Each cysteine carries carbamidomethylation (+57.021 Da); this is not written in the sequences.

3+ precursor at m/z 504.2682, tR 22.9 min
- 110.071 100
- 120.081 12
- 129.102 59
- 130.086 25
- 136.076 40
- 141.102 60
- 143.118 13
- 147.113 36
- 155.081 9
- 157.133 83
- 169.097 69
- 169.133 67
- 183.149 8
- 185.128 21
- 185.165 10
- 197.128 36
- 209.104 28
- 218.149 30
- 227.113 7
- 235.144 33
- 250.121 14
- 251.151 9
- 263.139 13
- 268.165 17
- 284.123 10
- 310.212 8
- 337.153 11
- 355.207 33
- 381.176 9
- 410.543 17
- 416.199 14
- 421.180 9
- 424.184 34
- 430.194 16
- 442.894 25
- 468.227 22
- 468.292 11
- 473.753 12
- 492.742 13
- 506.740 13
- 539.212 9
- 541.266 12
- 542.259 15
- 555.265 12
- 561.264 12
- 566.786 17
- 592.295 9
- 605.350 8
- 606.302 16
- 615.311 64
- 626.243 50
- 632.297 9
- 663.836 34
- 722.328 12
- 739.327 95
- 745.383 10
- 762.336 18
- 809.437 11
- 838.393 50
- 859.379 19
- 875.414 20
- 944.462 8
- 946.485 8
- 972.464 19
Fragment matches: 147.113 [y_1 +K], 218.149 [y_2 +A], 355.207 [y_3 +H], 468.292 [y_4 +I], 605.350 [y_5 +H], 809.437 [y_7 +GF], 473.753 [y_8++ +H], 566.786 [y_10++ +GE], 615.311 [y_11++ +P], 410.543 [y_11+++], 663.836 [y_12++ +P], 442.894 [y_12+++], 185.128 [b_2 +AL], 129.102 [y_1-H2O], 130.086 [y_1-NH3], 606.302 [y_11-H2O++], 157.133 [a_2], 284.123 [int. PGE], 381.176 [int. PPGE], 421.180 [int. PGEH], 110.071 [imm(H)], 120.081 [imm(F)]
Putative peptide: ALPPGEHGFHIHAK 0.99
Modifications: none; Theoretical neutral mass: 1509.7841 Da; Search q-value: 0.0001; Source protein: Superoxide dismutase [Cu-Zn] (sodC, P0AGD2); Species: Escherichia coli; Precursor neutral mass: 1509.783 Da; Stretches of unproven order: A1-L2, G5-E6, G8-F9

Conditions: The sample derives from Escherichia coli. Enzyme: trypsin. Run on Q Exactive, fragmented with HCD.